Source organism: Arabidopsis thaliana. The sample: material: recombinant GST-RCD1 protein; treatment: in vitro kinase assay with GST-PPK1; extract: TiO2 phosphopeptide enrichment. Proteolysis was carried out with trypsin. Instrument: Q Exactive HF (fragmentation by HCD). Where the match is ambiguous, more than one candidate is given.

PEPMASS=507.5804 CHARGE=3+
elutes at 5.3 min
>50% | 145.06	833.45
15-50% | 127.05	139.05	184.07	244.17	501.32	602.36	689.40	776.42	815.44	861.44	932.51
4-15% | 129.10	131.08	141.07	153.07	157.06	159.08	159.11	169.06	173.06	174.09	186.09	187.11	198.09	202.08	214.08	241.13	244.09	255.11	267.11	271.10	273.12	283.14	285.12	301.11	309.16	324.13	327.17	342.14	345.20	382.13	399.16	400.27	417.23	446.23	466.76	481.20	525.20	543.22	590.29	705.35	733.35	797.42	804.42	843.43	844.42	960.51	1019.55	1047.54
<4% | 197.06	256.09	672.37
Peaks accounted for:
y2	244.17
y3	400.27
y4	501.32
y5	602.36
y6	689.40
y6++	345.20
y7	776.42
y8	833.45
y8++	417.23
y9	932.51
y9++	466.76
y10	1047.54
b2	145.06
b3	202.08
y1-H2O	129.10
y6-NH3	672.37
y8-H2O	815.44
b2-H2O	127.05
b3-H2O	184.07
b4-H2O	271.10
b5-H2O	342.14
a3	174.09
internal-SA-CO	131.08
internal-SA-H2O	141.07
internal-SA	159.08
internal-AN	186.09
internal-SAN-H2O	255.11
internal-SAN	273.12
internal-ANS(+27.99)	301.11
internal-STTR	446.23
Peptide: GSGSANS(+27.99)VGSSTTRPK (prob. 75%); alternatively GSGSANSVGS(+27.99)STTRPK (prob. 5%)
Same sequence; the site is what is uncertain.